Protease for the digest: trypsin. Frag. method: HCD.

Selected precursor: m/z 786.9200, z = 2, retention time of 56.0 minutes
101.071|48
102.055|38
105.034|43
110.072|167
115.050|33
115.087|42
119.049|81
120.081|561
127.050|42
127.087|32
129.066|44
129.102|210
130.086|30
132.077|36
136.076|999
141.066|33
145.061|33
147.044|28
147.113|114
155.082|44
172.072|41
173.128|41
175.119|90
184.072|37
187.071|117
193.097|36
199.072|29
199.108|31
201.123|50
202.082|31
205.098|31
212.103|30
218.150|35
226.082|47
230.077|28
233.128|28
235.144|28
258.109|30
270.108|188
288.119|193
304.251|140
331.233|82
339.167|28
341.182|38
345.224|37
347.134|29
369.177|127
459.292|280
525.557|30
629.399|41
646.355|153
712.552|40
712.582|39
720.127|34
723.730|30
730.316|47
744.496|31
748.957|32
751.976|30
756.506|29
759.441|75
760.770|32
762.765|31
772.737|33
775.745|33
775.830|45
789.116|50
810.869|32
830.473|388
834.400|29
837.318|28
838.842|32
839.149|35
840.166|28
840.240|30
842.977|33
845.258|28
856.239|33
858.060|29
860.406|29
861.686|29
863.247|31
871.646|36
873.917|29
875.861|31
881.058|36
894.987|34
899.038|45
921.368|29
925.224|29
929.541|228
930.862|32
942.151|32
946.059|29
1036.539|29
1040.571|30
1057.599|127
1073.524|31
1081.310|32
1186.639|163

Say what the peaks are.
147.113 y1 +K; 218.150 y2 +A; 331.233 y3 +L; 459.292 y5 +GA; 629.399 y7 +AV; 830.473 y9 +SN; 929.541 y10 +V; 1057.599 y11 +Q; 1186.639 y12 +E; 187.071 b2 +GQ[Deamidated]; 288.119 b3 +T; 129.102 y1-H2O; 130.086 y1-NH3; 201.123 y2-NH3; 1040.571 y11-NH3; 270.108 b3-H2O; 369.177 b4-H2O; 101.071 imm Q; 102.055 imm E

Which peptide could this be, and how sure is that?
1. GQ[Deamidated]TVEQVSNAVGALAK [99%]

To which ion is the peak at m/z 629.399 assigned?
m/z 629.399 = y7; the last 7 residues (AVGALAK), charge 1+.

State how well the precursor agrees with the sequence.
The computed m/z is 786.9150; the error is therefore +6.3 ppm.

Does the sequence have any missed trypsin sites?
No missed sites.

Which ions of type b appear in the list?
b2 and b3.